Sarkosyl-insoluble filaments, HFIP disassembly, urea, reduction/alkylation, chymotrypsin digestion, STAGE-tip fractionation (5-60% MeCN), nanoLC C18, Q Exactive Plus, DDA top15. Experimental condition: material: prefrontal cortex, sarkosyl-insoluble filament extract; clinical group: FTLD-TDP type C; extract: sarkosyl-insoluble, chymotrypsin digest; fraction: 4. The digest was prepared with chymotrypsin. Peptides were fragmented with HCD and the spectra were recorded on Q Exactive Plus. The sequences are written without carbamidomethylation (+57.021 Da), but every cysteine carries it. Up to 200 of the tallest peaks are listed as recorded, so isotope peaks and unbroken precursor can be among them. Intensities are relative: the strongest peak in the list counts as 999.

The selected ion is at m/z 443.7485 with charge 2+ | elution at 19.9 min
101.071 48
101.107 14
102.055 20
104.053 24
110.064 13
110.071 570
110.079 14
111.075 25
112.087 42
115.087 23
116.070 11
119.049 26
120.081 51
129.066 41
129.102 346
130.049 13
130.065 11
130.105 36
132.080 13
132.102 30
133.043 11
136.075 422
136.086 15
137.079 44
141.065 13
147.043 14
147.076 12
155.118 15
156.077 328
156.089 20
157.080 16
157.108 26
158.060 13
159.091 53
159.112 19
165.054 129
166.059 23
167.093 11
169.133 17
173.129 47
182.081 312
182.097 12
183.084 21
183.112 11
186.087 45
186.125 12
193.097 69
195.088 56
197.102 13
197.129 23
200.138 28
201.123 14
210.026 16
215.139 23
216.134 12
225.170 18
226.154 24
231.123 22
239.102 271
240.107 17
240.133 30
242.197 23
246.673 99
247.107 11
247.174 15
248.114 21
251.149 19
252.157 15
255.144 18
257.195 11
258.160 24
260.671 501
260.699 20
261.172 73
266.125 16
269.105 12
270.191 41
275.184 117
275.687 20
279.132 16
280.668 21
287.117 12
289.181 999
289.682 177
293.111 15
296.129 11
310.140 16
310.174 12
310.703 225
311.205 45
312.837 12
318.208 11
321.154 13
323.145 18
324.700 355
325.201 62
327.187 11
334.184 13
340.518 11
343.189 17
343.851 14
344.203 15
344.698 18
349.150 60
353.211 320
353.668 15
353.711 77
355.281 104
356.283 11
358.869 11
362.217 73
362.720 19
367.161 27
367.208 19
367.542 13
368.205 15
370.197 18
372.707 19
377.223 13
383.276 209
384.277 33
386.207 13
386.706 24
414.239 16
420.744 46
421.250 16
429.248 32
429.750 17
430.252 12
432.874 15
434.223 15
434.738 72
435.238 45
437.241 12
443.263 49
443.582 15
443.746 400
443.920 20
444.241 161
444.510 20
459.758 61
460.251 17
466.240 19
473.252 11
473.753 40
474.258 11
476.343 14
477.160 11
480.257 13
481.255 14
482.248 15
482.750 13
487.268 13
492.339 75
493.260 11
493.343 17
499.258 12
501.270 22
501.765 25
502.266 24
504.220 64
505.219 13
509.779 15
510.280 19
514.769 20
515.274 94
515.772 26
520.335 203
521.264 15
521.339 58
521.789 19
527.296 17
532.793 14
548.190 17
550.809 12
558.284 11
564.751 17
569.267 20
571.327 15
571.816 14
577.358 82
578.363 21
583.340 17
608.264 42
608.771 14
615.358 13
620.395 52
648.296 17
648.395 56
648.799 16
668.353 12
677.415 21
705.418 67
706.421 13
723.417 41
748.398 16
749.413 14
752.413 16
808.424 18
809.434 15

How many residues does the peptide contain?
8 residues.

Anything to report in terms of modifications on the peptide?
No modifications to list.

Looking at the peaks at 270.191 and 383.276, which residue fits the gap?
The spacing comes out at 113.085. That corresponds to leucine or isoleucine (L/I), residue mass 113.084.

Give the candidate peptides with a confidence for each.
1. RIIHGAGY | very strong, 99%

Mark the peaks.
m/z 101.07: GA-CO internal
m/z 110.07: immonium H
m/z 111.08: immonium H M+1
m/z 112.09: immonium R-NH3
m/z 129.07: GA internal
m/z 136.08: immonium Y
m/z 137.08: immonium Y M+1
m/z 167.09: HG-CO internal
m/z 182.08: y1
m/z 183.08: y1 M+1
m/z 186.09: GAG internal
m/z 195.09: HG internal
m/z 239.10: y2
m/z 240.11: y2 M+1
m/z 242.20: a2
m/z 251.15: IH internal
m/z 252.16: b4-NH3^2+
m/z 260.67: b4^2+
m/z 261.17: b4^2+ M+1
m/z 266.13: HGA internal
m/z 270.19: b2
m/z 280.67: b5-NH3^2+
m/z 289.18: b5^2+
m/z 289.68: b5^2+ M+1
m/z 310.14: y3
m/z 323.15: HGAG internal
m/z 324.70: b6^2+
m/z 325.20: b6^2+ M+1
m/z 344.20: b7-H2O^2+
m/z 344.70: b7-NH3^2+
m/z 349.15: y4-H2O
m/z 353.21: b7^2+
m/z 353.71: b7^2+ M+1
m/z 355.28: a3
m/z 356.28: a3 M+1
m/z 367.16: y4
m/z 383.28: b3
m/z 384.28: b3 M+1
m/z 434.74: p-H2O^2+
m/z 435.24: p-H2O^2+ M+1
m/z 443.75: p^2+
m/z 492.34: a4
m/z 493.34: a4 M+1
m/z 504.22: y5
m/z 505.22: y5 M+1
m/z 520.34: b4
m/z 521.34: b4 M+1
m/z 577.36: b5
m/z 578.36: b5 M+1
m/z 620.40: a6
m/z 648.40: b6
m/z 677.42: a7
m/z 705.42: b7
m/z 706.42: b7 M+1

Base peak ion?
m/z 289.181 is assigned as b5^2+, that is, the first 5 residues (RIIHG), charge 2+.

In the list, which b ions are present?
b2, b3, b4, b5, b6 and b7.

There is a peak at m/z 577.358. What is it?
The ion at m/z 577.358 is b5, corresponding to the first 5 residues (RIIHG), charge 1+.

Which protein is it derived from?
Guanine nucleotide-binding protein subunit alpha-11 (GNA11, P29992), residues 60 to 67; number of other genes with the same peptide: 1.